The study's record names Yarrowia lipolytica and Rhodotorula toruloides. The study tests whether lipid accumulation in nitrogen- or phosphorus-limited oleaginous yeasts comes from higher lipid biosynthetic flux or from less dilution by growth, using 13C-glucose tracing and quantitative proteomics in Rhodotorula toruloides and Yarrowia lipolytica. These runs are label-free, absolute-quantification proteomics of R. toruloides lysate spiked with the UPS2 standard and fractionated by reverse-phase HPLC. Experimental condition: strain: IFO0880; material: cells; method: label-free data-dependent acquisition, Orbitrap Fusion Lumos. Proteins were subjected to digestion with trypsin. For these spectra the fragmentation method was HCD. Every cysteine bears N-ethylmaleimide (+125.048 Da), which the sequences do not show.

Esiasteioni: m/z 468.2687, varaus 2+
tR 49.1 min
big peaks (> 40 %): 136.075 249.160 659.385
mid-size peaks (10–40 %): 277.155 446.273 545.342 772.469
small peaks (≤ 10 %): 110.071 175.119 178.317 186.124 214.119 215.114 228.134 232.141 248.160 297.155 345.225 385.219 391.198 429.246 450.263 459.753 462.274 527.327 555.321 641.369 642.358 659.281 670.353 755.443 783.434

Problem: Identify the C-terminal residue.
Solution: Arginine [R].

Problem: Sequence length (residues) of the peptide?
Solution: Residue count: 8.

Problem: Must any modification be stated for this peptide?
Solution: None to report.

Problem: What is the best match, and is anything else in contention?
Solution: YLNVTLGR
Probability: 99%

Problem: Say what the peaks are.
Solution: 659.385 [y(6)+] | 249.160 [a(2)+] | 136.075 [imm(Y)] | 446.273 [y(4)+] | 545.342 [y(5)+] | 277.155 [b(2)+] | 772.469 [y(7)+] | 642.358 [y(6)-NH3+] | 391.198 [b(3)+] | 345.225 [y(3)+] | 186.124 [internal NV-CO] | 232.141 [y(2)+] | 228.134 [internal LN] | 755.443 [y(7)-NH3+] | 175.119 [y(1)+] | 214.119 [internal NV] | 215.114 [y(2)-NH3+] | 641.369 [y(6)-H2O+] | 459.753 [prec-NH3++] | 527.327 [y(5)-H2O+] | 429.246 [y(4)-NH3+]

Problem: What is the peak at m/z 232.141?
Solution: mz=232.141; ion=y(2)+; description=the last 2 residues (GR), charge 1+

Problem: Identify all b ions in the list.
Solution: b2 and b3.

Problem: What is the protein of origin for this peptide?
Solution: CTP synthase (Rt10032_c01g0293, A0A511K8I2, Rhodotorula toruloides), residues 77 to 84; number of other genes with the same peptide: 3.